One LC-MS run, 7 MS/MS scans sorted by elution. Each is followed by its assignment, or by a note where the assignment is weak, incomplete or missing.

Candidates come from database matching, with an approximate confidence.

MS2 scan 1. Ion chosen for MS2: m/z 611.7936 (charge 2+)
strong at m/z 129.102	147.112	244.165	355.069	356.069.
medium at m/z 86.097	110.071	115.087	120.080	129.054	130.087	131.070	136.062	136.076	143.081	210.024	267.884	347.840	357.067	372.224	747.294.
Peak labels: -
What it could be: not identified

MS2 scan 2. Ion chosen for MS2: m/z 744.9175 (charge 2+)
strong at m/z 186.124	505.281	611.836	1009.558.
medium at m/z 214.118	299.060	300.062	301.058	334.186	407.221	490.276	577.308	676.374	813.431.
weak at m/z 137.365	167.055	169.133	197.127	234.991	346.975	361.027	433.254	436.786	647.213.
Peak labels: -
What it could be: unknown

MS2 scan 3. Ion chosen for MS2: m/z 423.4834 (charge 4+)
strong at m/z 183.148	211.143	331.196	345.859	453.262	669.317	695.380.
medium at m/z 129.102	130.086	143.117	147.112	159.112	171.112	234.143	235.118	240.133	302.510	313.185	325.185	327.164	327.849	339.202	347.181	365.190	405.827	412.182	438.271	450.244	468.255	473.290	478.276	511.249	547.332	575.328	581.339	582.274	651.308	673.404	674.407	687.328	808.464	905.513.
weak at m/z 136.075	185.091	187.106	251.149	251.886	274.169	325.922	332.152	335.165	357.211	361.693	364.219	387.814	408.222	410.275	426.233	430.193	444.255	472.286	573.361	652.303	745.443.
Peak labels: -
What it could be: no reliable match

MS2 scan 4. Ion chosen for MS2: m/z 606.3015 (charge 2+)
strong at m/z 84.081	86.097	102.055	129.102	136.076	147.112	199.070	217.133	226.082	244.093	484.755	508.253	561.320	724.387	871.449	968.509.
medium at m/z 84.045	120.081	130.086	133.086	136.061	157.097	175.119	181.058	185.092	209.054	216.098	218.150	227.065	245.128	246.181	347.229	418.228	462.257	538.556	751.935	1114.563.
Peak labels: 84.045 = imm(E-H2O), 84.081 = imm(K-NH3), 102.055 = a1, 120.081 = imm(F), 129.102 = y1-H2O, 130.086 = y1-NH3, 136.076 = imm(Y), 147.112 = y1, 216.098 = a2, 217.133 = int. PF-CO, 226.082 = b2-H2O, 227.065 = b2-NH3, 244.093 = b2, 245.128 = int. PF, 246.181 = y2, 347.229 = y3, 462.257 = y4, 484.755 = y8++, 561.320 = y5, 724.387 = y6, 871.449 = y7, 968.509 = y8
What it could be: {"ENPFYVDTVK": "99%"}
Calculated mass: 1210.5870 Da
Error: +1.2 ppm
Order not fixed by the main ion series: E1-N2

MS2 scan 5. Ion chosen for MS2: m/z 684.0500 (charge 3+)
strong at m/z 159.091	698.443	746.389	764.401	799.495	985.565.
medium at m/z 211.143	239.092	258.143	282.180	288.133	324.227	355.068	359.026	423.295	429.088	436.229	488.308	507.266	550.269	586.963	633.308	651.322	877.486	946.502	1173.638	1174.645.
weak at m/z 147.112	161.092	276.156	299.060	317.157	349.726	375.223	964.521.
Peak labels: 147.112 = y1, 159.091 = imm(W), 211.143 = int. PL, 258.143 = y2-H2O, 276.156 = y2, 288.133 = int. TW, 317.157 = b6-H2O++, 324.227 = int. PLL, 349.726 = y6++, 375.223 = y3, 423.295 = int. PLLV, 436.229 = int. AHNI, 488.308 = y4, 550.269 = b5, 633.308 = b6-H2O, 651.322 = b6, 698.443 = y6, 746.389 = b7-H2O, 764.401 = b7, 799.495 = y7, 877.486 = b8, 946.502 = b9-H2O, 964.521 = b9, 985.565 = y8, 1173.638 = y10, 1174.645 = y10 13C
What it could be: {"NAHNITLISTWTPLLVEK": "99%"}
Calculated mass: 2049.1259 Da
Error: +1.1 ppm
Order not fixed by the main ion series: N1-I5, P13-L14

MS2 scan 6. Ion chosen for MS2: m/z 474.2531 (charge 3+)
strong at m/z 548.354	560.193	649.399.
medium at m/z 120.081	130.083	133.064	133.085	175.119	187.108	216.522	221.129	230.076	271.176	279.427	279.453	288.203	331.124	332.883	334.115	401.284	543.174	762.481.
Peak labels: 120.081 = imm(F), 175.119 = y1, 230.076 = b2, 271.176 = y2-NH3, 288.203 = y2, 331.124 = int. DSQ, 401.284 = y3, 543.174 = b5-NH3, 548.354 = y4, 560.193 = b5, 649.399 = y5, 762.481 = y6
What it could be: {"NDSQDVITFLLR": "99%"}
Calculated mass: 1419.7358 Da
Error: +1.2 ppm
Order not fixed by the main ion series: N1-D2, S3-D5

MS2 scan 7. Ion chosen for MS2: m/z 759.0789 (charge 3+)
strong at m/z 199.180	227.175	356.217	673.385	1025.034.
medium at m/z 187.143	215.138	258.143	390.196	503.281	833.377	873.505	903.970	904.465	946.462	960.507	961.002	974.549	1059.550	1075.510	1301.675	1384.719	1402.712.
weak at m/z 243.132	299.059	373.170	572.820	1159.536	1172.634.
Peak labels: 187.143 = int. TI-CO, 199.180 = a2, 215.138 = int. TI, 227.175 = b2, 243.132 = int. LE, 258.143 = y2-H2O, 356.217 = b3, 373.170 = y3-NH3, 390.196 = y3, 503.281 = y4, 673.385 = b6, 873.505 = y8, 903.970 = y16++, 960.507 = y17++, 961.002 = y17++ 13C, 974.549 = y9, 1025.034 = y18++, 1059.550 = b9, 1172.634 = b10, 1301.675 = b11, 1384.719 = b12-H2O, 1402.712 = b12
What it could be: {"LLEIGFRDDLETISGILNEK": "99%"}
Calculated mass: 2274.2107 Da
Error: +1.8 ppm
Order not fixed by the main ion series: G5-F6, R7-D9, I13-I16, N18-K20

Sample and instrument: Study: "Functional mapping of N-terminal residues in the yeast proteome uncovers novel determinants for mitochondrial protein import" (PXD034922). Source organism: Saccharomyces cerevisiae. Experimental condition: strain: BY4741; material: cells; genotype: ARD1-protein A tagged; treatment: bait Ard1p (NatA); extract: IgG affinity purification of translating ribosomes (sel-TRAP). Protein cleavage by trypsin. Fragmentation: HCD; instrument: Q Exactive.